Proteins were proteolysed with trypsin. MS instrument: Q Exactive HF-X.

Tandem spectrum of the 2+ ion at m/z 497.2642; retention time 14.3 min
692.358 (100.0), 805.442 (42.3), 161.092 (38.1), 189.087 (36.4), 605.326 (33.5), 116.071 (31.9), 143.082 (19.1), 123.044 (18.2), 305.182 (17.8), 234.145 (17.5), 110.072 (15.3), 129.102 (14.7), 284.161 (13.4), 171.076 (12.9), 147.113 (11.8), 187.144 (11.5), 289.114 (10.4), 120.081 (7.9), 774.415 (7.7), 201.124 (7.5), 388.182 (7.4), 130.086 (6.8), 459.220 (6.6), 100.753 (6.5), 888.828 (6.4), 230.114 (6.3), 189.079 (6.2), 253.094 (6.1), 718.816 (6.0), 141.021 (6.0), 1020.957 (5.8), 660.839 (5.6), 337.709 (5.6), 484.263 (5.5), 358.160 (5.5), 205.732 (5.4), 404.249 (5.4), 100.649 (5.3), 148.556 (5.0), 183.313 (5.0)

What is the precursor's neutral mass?
Multiplying (m/z − 1.00728) by 2 gives a neutral mass of 992.514 Da.

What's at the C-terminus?
K = lysine.

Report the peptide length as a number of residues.
The peptide is 10 residues long.

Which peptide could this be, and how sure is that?
1. STISSNVASK: 99%

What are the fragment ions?
* 129.102 = y1-H2O
* 130.086 = y1-NH3
* 147.113 = y1
* 161.092 = a2
* 171.076 = b2-H2O
* 189.087 = b2
* 201.124 = internal IS
* 234.145 = y2
* 284.161 = b3-H2O
* 289.114 = internal SSN
* 305.182 = y3
* 388.182 = internal SSNV
* 404.249 = y4
* 605.326 = y6
* 692.358 = y7
* 805.442 = y8